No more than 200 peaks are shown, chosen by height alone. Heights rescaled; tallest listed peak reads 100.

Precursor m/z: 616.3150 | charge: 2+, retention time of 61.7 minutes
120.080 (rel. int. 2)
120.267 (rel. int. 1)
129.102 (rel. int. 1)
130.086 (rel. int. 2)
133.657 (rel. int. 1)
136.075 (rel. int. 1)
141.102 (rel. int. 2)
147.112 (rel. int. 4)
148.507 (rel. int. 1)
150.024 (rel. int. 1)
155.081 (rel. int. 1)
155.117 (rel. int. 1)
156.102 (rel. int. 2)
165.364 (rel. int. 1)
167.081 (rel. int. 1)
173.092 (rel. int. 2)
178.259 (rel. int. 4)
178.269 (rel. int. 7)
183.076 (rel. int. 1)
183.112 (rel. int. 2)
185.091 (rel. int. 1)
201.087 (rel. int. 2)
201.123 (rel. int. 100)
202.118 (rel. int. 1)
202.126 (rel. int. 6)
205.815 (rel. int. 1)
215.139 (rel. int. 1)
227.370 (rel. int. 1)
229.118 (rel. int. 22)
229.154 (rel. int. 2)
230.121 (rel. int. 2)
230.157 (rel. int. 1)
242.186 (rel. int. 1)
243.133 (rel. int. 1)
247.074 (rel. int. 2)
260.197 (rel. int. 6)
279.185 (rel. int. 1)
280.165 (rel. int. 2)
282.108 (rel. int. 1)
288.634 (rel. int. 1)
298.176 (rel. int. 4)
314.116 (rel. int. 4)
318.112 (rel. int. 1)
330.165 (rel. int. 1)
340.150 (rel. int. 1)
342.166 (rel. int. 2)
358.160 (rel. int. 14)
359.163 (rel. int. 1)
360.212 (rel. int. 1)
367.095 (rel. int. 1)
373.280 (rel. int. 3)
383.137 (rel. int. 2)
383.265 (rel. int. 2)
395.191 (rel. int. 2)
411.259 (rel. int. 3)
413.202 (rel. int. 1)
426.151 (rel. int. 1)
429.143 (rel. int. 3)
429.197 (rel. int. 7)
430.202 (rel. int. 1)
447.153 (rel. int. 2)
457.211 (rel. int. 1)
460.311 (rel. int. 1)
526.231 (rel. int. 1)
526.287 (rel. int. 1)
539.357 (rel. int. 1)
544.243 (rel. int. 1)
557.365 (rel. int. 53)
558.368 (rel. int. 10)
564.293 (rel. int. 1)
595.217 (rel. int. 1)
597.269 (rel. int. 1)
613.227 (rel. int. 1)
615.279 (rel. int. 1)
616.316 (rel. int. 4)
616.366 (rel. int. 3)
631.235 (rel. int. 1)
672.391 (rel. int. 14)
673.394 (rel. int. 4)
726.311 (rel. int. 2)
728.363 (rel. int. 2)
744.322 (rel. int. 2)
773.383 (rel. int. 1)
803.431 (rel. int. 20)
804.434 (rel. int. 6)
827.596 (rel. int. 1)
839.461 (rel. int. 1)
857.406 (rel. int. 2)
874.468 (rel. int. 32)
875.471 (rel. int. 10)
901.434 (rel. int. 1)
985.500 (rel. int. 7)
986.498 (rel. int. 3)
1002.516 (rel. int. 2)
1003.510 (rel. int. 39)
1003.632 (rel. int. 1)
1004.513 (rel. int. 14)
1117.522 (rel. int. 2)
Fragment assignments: 147.112 = y1 +K, 260.197 = y2 +L, 373.280 = y3 +I, 460.311 = y4 +S, 557.365 = y5 +P, 279.185 = y5^2, 672.391 = y6 +D, 803.431 = y7 +M, 874.468 = y8 +A, 1003.510 = y9 +E, 229.118 = b2 +DI, 358.160 = b3 +E, 429.197 = b4 +A, 129.102 = y1-H2O, 130.086 = y1-NH3, 242.186 = y2-H2O, 539.357 = y5-H2O, 985.500 = y9-H2O, 340.150 = b3-H2O, 201.123 = a2, 330.165 = a3, 616.316 = p^2, 167.081 = PS-H2O internal, 173.092 = EA-CO internal, 183.076 = EA-H2O internal, 185.091 = PS internal, 201.087 = EA internal, 215.139 = IE-CO internal, 243.133 = IE internal, 247.074 = MD internal, 280.165 = PSI-H2O internal, 298.176 = PSI internal, 318.112 = AMD internal, 411.259 = PSIL internal, 413.202 = DPSI internal, 447.153 = EAMD internal, 202.126 = a2 13C, 230.121 = b2 13C, 359.163 = b3 13C, 430.202 = b4 13C, 558.368 = y5 13C, 673.394 = y6 13C, 804.434 = y7 13C, 875.471 = y8 13C, 986.498 = y9-H2O 13C, 1004.513 = y9 13C
Candidates: {"DIEAMDPSILK": "99%"}
Mods: none; Share of listed intensity explained: 85%; Bonds covered: 9 of 10; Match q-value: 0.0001; Protein match: Vesicle-fusing ATPase (NSF, A0A2I3NC04); Residues: 163-173

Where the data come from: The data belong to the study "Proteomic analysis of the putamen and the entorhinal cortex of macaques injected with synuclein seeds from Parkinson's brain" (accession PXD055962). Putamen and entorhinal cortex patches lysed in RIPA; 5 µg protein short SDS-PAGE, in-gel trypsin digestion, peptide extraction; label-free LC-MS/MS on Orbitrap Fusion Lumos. Sample conditions: organism: Papio (baboon). Protein cleavage by trypsin. The fragmentation method was HCD, and the measurements were made on Orbitrap Fusion Lumos.